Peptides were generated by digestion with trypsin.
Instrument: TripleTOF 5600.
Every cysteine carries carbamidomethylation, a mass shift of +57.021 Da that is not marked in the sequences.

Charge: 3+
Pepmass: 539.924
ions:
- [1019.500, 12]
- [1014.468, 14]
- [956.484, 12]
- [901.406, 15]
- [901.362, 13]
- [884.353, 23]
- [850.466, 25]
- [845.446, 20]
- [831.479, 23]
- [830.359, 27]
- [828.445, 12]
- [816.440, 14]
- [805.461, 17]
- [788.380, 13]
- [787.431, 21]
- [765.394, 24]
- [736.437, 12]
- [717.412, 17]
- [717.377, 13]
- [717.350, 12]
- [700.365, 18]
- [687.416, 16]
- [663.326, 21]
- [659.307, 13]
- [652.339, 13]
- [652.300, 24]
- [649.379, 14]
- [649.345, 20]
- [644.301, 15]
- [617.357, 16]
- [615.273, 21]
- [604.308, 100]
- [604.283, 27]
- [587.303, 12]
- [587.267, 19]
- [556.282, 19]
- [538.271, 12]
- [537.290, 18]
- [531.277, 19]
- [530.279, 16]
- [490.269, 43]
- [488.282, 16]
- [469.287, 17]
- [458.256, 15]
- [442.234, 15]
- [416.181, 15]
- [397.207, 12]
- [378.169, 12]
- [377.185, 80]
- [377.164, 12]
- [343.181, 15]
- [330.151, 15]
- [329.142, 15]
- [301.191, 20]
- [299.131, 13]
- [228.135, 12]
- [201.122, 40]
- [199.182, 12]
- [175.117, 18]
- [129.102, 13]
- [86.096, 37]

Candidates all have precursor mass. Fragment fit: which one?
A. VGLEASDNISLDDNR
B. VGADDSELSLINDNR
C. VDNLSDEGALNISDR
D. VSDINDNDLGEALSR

Answer: C, VDNLSDEGALNISDR.

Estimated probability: 99%
Fragment annotation: 604.308 [y(5)]; 377.185 [y(3)]; 490.269 [y(4)]; 86.096 [imm(L/I)]; 830.359 [b(8)]; 884.353 [b(9)-NH3]; 845.446 [y(8)]; 587.267 [y(5)-NH3]; 175.117 [y(1)]; 700.365 [y(6)-NH3]; 901.406 [b(9)]; 442.234 [b(4)]; 644.301 [b(6)]; 329.142 [b(3)]; 1014.468 [b(10)]; 717.377 [y(6)]; 956.484 [y(9)-H2O]